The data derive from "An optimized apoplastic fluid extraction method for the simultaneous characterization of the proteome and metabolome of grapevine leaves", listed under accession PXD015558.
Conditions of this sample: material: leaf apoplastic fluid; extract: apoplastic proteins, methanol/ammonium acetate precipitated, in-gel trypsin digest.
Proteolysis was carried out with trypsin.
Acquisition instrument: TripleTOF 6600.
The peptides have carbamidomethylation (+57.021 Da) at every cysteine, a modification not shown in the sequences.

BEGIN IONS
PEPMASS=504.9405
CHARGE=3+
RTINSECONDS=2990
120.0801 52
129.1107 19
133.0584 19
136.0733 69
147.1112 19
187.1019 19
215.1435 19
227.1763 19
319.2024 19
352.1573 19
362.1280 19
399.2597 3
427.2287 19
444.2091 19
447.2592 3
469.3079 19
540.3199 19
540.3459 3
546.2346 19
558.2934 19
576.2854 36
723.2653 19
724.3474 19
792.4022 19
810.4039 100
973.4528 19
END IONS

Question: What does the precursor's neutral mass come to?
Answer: 1511.800 Da = 3 × (m/z − 1.00728).

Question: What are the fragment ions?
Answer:
147.1112	y(1) +K
319.2024	y(3) +AT
447.2592	y(4) +Q
576.2854	y(5) +E
810.4039	y(7) +SF
973.4528	y(8) +Y
227.1763	b(2) +LI
469.3079	b(4) +EI
540.3459	b(5) +A
558.2934	y(5)-18
792.4022	y(7)-18
120.0801	imm F
136.0733	imm Y

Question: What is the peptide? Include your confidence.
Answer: LIEIAYSFEQATK
Conf.: confident

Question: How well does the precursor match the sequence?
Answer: Theoretical m/z 504.9363; mass error +8.3 ppm.

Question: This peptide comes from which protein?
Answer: Amidase domain-containing protein (VIT_03s0038g02000, F6I124), residues 1005 to 1017 (not unique: other genes encoding it, 9).

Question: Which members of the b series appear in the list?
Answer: b2, b4 and b5.

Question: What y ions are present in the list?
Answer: y1, y3, y4, y5, y7 and y8.